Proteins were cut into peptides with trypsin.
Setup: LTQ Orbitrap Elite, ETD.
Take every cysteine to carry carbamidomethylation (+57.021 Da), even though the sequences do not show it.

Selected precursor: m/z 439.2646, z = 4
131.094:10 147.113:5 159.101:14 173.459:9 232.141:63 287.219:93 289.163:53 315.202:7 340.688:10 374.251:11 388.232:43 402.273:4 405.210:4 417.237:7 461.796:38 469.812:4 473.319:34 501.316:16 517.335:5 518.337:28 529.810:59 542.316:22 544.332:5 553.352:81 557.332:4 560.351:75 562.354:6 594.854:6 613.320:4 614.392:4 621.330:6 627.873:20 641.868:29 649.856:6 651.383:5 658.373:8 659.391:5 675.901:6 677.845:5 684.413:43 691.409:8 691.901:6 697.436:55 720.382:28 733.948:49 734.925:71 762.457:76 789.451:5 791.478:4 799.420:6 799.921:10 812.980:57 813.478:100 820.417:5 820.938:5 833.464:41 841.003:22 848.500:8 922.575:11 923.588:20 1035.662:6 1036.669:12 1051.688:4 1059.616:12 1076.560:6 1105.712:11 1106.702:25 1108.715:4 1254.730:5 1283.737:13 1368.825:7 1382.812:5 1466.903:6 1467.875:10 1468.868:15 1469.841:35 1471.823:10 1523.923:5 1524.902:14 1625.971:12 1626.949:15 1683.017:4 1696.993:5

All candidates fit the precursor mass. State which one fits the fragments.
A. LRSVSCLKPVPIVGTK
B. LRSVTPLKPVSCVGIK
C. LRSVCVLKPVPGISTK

Option A, LRSVSCLKPVPIVGTK. For the c and z ions, the match counts are 26 for A, 10 for B and 12 for C.

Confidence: near certain
Fragment annotation: z1 (131.094); y1 (147.113); z2 (232.141); c2 (287.219); z3 (289.163); c3 (374.251); z4 (388.232); c7²⁺ (417.237); z9²⁺ (461.796); c4 (473.319); z5 (501.316); y5 (517.335); z10²⁺ (518.337); c9²⁺ (529.810); c5 (560.351); c11²⁺ (627.873); z12²⁺ (641.868); c12²⁺ (684.413); z13²⁺ (691.409); z7 (697.436); c6 (720.382); c13²⁺ (733.948); z14²⁺ (734.925); c14²⁺ (762.457); c15²⁺ (812.980); c15²⁺ isotope (813.478); c7 (833.464); z9+H (923.588); z10 (1035.662); z10+H (1036.669); y10 (1051.688); c11 (1254.730); z12+H (1283.737); z13+H (1382.812); z14+H (1469.841)